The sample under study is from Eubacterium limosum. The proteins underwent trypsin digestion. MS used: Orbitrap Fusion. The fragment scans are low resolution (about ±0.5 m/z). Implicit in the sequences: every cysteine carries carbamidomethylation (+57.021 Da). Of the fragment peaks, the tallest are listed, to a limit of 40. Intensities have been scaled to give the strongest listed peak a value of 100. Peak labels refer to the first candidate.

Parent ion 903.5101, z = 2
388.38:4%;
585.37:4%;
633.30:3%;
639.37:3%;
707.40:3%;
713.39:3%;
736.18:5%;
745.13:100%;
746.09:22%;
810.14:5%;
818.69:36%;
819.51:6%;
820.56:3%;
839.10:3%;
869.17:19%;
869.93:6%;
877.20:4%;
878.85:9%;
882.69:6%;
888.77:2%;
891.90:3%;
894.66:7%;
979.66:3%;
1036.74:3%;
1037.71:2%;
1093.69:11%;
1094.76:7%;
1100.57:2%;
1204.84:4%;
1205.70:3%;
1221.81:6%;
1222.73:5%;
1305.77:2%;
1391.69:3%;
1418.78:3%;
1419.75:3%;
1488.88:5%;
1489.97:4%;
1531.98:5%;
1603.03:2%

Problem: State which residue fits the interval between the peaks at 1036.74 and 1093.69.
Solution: Taking the difference yields 56.95, in agreement with glycine (G), residue mass 57.02.

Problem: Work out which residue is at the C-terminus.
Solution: Lysine, i.e. K.

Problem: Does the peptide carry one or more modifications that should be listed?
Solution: Negative.

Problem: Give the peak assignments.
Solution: 388.38 [y4+] | 882.69 [y8+] | 979.66 [y9+ +P] | 1036.74 [y10+ +G] | 1093.69 [y11+ +G] | 1221.81 [y12+ +Q] | 1488.88 [y15+ +PGI] | 745.13 [y15++] | 818.69 [y16++ +F] | 585.37 [b6+] | 713.39 [b7+ +Q] | 1037.71 [b11+] | 1305.77 [b13+ +MH] | 1418.78 [b14+ +I] | 1531.98 [b15+ +I] | 1603.03 [b16+ +A] | 1204.84 [y12-NH3+] | 894.66 [p-H2O++] | 1094.76 [y11+ isotope] | 1205.70 [y12-NH3+ isotope] | 1222.73 [y12+ isotope] | 1419.75 [b14+ isotope] | 1489.97 [y15+ isotope]

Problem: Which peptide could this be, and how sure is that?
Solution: AVFPGIQGGPLMHIIAGK
Match confidence: secure, 99%

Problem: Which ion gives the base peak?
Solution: The m/z 745.13 peak is y15++, meaning the last 15 residues (PGIQGGPLMHIIAGK), charge 2+.

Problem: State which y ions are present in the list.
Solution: y4, y8, y9, y10, y11, y12, y15 and y16.